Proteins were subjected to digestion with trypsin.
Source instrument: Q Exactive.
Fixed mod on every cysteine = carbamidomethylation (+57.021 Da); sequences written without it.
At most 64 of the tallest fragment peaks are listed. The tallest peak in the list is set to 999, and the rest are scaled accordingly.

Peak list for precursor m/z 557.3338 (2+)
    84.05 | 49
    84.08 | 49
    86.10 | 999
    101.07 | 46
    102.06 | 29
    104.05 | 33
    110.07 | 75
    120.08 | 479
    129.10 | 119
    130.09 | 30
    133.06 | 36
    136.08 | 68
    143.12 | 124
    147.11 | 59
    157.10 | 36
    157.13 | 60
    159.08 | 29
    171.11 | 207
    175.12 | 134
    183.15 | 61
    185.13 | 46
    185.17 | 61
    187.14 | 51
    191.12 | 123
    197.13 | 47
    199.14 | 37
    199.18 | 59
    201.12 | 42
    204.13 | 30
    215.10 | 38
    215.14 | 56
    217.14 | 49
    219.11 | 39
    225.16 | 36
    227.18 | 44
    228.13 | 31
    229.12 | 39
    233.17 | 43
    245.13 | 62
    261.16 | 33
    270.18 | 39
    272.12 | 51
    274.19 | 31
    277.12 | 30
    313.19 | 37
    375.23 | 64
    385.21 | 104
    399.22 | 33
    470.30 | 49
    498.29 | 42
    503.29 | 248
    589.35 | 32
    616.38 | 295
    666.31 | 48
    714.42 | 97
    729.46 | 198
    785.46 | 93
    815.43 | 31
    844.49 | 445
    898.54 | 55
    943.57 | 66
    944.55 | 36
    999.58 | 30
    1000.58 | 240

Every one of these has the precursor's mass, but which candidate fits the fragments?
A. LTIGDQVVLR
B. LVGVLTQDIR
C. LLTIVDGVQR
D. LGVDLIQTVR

Selected: D, LGVDLIQTVR.

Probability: 0.99
Fragment assignments:
  175.12 y1 +R
  274.19 y2 +V
  375.23 y3 +T
  503.29 y4 +Q
  616.38 y5 +I
  729.46 y6 +L
  844.49 y7 +D
  1000.58 y9 +GV
  171.11 b2 +LG
  270.18 b3 +V
  385.21 b4 +D
  498.29 b5 +L
  143.12 a2
  470.30 a5
  129.10 int GV-CO
  157.10 int GV
  199.18 int LI-CO
  201.12 int TV
  215.10 int VD
  227.18 int LI
  229.12 int DL
  272.12 int GVD
  84.05 immonium Q-NH3
  86.10 immonium L/I
  101.07 immonium Q